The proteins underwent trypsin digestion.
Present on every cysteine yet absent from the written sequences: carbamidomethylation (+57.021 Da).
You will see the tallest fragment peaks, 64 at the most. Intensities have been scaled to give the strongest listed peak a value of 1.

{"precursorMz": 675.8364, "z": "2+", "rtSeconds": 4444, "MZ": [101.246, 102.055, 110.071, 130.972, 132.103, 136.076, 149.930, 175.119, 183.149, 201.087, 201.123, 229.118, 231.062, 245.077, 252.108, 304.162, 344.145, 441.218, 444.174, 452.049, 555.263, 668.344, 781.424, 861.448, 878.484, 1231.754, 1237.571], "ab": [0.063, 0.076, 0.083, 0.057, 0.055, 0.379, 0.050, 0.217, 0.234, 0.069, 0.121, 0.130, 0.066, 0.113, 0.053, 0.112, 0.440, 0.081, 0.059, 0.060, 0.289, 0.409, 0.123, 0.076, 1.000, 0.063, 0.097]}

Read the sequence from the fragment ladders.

Precursor: m/z 675.8364; charge: 2+; neutral mass: 1349.658 Da.

y series | from C-terminus | start H2O + H+ (19.018):
y1 175.119: +156.101 = R
y2 304.162: +129.043 = E
y3 441.218: +137.056 = H
y4 555.263: +114.045 = N
y5 668.344: +113.081 = L/I
y6 781.424: +113.080 = L/I
y7 878.484: +97.060 = P
y? 1237.571: +359.087 = residues left unassigned
From the final y ion to the whole peptide (MH+): 113.09 = L/I

b ladder from the N-terminus, baseline proton = 1.007:
b2 229.118: +228.111 = perhaps D + L/I, or E + V, or M + P (order unknown)
b3 344.145: +115.027 = D

From b 229.118, y 1237.571 and the neutral mass: 115.02 = D
From b 344.145, y 878.484 and the neutral mass: 129.04 = E

The assignment is IDDEPILNHER, and calculation gives its mass as 1349.658 Da. The mass differences alone cannot distinguish L from I.

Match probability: 0.99
Annotated peaks: imm(E) (102.055); imm(H) (110.071); y1+ (175.119); a2+ (201.123); b2+ (229.118); int DD (231.062); int DE (245.077); int NH (252.108); y2+ (304.162); b3+ (344.145); y3+ (441.218); y4+ (555.263); y5+ (668.344); y6+ (781.424); y7-NH3+ (861.448); y7+ (878.484); y10+ (1237.571)